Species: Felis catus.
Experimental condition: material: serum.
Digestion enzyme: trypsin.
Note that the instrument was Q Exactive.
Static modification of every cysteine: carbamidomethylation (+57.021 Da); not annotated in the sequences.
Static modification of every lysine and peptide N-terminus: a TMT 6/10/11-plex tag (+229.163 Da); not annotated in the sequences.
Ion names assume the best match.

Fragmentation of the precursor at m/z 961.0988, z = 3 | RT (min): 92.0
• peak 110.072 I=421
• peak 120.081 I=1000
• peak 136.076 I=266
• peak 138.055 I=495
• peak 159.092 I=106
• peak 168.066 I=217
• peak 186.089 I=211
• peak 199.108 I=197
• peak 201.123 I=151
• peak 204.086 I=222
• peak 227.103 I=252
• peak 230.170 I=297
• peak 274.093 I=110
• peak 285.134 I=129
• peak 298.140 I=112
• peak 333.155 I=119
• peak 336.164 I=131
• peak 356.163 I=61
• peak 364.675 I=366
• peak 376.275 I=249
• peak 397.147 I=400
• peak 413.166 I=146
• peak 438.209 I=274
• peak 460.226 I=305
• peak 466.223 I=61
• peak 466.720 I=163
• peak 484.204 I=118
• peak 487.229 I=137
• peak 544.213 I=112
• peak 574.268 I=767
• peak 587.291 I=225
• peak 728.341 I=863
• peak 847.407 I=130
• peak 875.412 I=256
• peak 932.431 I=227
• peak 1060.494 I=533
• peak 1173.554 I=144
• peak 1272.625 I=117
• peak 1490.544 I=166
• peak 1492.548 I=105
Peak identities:
mz,ion
460.23,b2 +DD
574.27,b3 +N
728.34,b5 +PG
875.41,b6 +F
932.43,b7 +G
1060.49,b8 +Q
1173.55,b9 +L
1272.63,b10 +V
397.15,y3-18
544.21,y4-18
1490.54,y13-18
186.09,internal GQ
199.11,internal TP
201.12,internal VT
227.10,internal PE
298.14,internal PEA
333.16,internal FGQ
413.17,internal PEAD
484.20,internal PEADA
487.23,internal PGFGQ
110.07,H immonium
120.08,F immonium
230.17,tag ion
Top candidate: DDNPGFGQLVTPEADAMCTAFH[+15.9949]EN
Estimated confidence: weak, 45%
Other possibilities: DDNPGFGQLVTPEADAM[+15.9949]CTAFHEN - weak, 40%